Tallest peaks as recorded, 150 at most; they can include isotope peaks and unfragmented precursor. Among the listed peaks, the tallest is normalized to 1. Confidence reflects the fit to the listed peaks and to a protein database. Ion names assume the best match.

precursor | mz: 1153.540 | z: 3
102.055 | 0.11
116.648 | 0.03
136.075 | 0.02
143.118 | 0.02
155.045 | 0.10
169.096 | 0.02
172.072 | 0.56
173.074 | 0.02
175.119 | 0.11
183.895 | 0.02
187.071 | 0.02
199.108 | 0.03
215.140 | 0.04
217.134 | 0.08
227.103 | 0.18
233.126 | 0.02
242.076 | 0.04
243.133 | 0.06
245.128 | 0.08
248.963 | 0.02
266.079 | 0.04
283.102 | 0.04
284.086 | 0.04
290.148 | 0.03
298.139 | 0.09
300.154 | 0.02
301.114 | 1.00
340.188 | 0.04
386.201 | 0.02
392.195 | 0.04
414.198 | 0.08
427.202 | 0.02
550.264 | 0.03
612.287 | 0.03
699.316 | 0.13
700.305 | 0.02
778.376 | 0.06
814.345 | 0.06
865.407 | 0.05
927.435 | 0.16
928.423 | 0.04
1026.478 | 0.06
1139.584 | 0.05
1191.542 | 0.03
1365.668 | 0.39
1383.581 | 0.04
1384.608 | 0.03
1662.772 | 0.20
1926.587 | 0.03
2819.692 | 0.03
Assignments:
175.119  y1
290.148  y2
427.202  y3
612.287  y5
699.316  y6
814.345  y7
927.435  y8
1139.584  y10
1365.668  y12
172.072  b2
301.114  b3
414.198  b4
155.045  b2-NH3
283.102  b3-H2O
284.086  b3-NH3
386.201  a4
169.096  internal-AP
187.071  internal-GE
199.108  internal-EP-CO
215.140  internal-EI-CO
217.134  internal-PF-CO
227.103  internal-EP
243.133  internal-EI
245.128  internal-PF
298.139  internal-PEA
300.154  internal-GEI
340.188  internal-EIP
392.195  internal-PFF
550.264  internal-PFFTG
102.055  imm E
136.075  imm Y
173.074  b2 isotope
Candidate peptides:
* NGEIPFFTGIDSPYEEPEAPELVLDSGQHDR (good)
Chemical formula: C153H224N38O54
Calculated mass: 3457.5950 Da
Matched intensity: 83%
Bonds covered: 12 of 30
From protein: Probable adenylyl-sulfate kinase (cysC, O34577)
Neutral mass: 3457.598 Da
Order not shown by the fragments: N1-G2, P5-A19, P20-E21, L22-V23, G27-Q28

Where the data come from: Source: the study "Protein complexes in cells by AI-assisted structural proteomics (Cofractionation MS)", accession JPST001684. Species of origin: Bacillus subtilis subsp. subtilis str. 168. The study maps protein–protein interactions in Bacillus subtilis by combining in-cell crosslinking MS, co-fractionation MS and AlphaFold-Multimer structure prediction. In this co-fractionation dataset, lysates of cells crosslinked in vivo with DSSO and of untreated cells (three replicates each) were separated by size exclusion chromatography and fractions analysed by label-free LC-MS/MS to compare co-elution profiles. Recorded for this sample: strain: 168. The proteins underwent trypsin digestion. The mass spectrometer was Q Exactive.